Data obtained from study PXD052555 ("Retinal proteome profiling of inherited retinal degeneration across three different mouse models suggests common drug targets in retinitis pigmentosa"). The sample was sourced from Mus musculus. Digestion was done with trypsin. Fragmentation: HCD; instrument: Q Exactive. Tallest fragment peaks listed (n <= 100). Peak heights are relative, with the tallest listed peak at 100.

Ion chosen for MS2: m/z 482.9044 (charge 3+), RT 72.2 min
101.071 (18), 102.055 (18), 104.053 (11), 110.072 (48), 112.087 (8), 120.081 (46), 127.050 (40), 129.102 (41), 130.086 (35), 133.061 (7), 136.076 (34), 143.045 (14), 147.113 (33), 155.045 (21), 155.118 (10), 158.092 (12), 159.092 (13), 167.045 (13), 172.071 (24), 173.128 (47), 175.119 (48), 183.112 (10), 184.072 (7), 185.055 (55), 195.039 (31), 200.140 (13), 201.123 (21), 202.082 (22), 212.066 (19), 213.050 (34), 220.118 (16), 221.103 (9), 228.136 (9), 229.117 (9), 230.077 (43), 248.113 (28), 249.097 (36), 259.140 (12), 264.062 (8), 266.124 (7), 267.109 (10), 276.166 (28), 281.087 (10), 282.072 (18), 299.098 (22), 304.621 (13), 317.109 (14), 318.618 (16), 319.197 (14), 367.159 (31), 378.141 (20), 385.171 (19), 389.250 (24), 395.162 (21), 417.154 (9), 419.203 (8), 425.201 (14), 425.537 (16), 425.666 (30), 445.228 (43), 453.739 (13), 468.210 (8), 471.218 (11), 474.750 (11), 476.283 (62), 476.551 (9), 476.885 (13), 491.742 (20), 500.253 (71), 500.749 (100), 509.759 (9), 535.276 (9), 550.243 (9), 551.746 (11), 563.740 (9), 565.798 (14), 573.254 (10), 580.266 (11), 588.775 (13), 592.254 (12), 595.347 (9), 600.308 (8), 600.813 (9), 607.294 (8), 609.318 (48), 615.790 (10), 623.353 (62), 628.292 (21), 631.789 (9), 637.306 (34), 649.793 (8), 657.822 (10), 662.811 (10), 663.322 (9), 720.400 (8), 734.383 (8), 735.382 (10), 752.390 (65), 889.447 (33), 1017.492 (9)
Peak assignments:
101.071	immonium Q
102.055	immonium E
110.072	immonium H
112.087	immonium R-17
120.081	immonium F
158.092	y(1)-17
173.128	internal SI-28
175.119	y(1)
183.112	internal SI-18
201.123	internal SI
202.082	a(2)
212.066	b(2)-18
213.050	b(2)-17
230.077	b(2)
249.097	internal HE-18
259.140	y(2)-17
266.124	internal QH
267.109	internal HE
276.166	y(2)
299.098	b(3)-18
317.109	b(3)
389.250	y(3)
445.228	y(7)(2+)
476.283	y(4)
500.253	y(8)-18(2+)
500.749	y(8)-17(2+)
565.798	y(9)(2+)
600.308	y(10)-18(2+)
600.813	y(10)-17(2+)
609.318	y(10)(2+)
623.353	y(5)
628.292	b(11)-17(2+)
657.822	y(11)-17(2+)
734.383	y(6)-18
752.390	y(6)
889.447	y(7)
1017.492	y(8)
Sequence: DNSIQHEFSLTR
Estimated confidence: 0.99
Other candidates: none found
Molecular formula: C61H95N19O22
Calculated monoisotopic mass: 1445.6899 Da
Precursor mass error: +1.0 ppm
Backbone bonds with an ion: 10 of 11
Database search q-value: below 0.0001
Neutral mass: 1445.691 Da